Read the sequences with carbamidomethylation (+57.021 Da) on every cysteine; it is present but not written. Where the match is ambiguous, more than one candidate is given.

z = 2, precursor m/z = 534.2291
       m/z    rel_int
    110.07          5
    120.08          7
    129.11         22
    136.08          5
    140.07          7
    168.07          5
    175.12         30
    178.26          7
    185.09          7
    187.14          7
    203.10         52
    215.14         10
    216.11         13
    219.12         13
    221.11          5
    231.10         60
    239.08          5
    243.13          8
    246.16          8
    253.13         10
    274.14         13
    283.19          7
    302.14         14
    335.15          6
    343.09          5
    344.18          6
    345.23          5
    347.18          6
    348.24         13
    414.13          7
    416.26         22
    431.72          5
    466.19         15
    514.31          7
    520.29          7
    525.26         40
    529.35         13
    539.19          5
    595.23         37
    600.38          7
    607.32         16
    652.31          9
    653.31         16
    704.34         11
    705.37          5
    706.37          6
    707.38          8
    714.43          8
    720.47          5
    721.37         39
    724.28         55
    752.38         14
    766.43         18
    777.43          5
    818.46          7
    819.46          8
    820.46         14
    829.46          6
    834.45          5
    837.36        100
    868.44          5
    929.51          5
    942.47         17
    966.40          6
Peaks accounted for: y1+ (175.12); a2+ (203.10); int(EL-CO) (215.14); b2+ (231.10); int(EL) (243.13); y2+ (335.15); b3+ (344.18); y3+ (466.19); y4+ (595.23); y5+ (724.28); y6+ (837.36); y7+ (966.40)
Best match: TELEEMCR
Confidence in the match: 0.99
Other candidates: none close
PTMs: only the fixed ones
Formula: C41H70N12O17S2
Calculated monoisotopic mass: 1066.4423 Da
Precursor error: +1.2 ppm
Source protein: Probable aspartate aminotransferase protein (RHE_PF00273, Q2JZ23)
Protein positions: 313-320
Organism: Rhizobium etli

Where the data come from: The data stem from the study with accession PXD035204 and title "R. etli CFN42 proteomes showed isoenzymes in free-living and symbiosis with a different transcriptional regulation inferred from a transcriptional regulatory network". The sample comes from Rhizobium etli CFN 42. enzyme=trypsin. Fragmentation was carried out by HCD, with LTQ as the instrument.